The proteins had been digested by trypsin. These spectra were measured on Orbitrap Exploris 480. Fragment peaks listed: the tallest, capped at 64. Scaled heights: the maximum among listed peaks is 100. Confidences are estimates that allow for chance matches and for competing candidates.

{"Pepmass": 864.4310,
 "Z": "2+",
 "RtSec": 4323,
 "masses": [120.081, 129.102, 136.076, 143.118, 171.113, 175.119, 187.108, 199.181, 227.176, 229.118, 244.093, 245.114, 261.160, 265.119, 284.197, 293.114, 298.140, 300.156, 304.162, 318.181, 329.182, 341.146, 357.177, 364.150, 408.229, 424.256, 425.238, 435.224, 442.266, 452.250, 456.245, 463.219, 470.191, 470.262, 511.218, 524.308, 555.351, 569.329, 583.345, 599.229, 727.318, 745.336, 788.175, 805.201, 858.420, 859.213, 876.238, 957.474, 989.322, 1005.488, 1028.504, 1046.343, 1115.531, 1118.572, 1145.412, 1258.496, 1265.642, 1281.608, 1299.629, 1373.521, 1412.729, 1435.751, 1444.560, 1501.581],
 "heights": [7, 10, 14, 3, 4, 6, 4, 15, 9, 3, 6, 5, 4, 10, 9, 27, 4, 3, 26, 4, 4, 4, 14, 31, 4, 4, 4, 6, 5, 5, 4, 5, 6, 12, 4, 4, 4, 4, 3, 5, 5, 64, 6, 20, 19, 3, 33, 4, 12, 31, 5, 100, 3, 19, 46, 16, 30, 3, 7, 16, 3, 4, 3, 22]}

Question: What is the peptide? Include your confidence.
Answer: YEAVFIFLPNEEEK 99%

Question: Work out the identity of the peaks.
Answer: 745.336 is y6 | 1005.488 is y8 | 364.150 is b3 | 1265.642 is y10 | 293.114 is b2 | 1118.572 is y9 | 858.420 is y7 | 136.076 is imm. Y | 129.102 is y1-H2O | 265.119 is a2 | 120.081 is imm. F | 435.224 is a4 | 470.191 is PNEE internal | 599.229 is PNEEE internal | 463.219 is b4 | 1435.751 is y12 | 341.146 is PNE internal | 318.181 is AVF internal | 408.229 is FIF internal | 300.156 is EAV internal

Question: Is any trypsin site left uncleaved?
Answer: None were missed.

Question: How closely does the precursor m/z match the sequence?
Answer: That is an error of +1.2 ppm, since the calculated m/z is 864.4300.